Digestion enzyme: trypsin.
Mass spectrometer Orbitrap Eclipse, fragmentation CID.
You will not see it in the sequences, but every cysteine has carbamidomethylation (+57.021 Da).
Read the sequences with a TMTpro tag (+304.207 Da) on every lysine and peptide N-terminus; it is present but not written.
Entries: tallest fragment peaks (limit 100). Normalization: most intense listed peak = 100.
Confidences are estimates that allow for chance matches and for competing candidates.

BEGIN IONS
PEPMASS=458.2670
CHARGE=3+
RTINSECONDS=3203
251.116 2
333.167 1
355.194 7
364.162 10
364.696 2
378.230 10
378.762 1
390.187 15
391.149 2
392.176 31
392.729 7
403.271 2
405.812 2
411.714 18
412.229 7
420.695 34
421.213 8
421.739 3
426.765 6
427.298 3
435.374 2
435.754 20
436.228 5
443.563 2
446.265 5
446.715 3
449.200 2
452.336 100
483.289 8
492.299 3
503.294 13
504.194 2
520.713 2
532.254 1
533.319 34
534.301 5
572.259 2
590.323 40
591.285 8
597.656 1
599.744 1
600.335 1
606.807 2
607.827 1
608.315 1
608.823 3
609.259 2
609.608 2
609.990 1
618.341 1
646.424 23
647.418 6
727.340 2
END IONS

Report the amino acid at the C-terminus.
The residue is arginine (R).

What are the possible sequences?
VELHSLGTGR - 0.99

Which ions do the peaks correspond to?
503.29 y5; 590.32 y6; 533.32 b2; 646.42 b3; 435.75 b5 2+; 492.30 b6 2+; 355.19 y7-H2O 2+; 412.23 y8-NH3 2+; 483.29 b6-H2O 2+; 647.42 b3 13C

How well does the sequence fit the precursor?
The theoretical m/z is 458.2671, which gives an error of -0.2 ppm.

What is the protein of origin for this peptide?
Regulatory protein (KY5_5833, A0A291QGL9), residues 217 to 226.

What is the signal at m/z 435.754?
The signal at m/z 435.754 is annotated b5 2+: the first 5 residues (VELHS), charge 2+.

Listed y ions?
y5 and y6.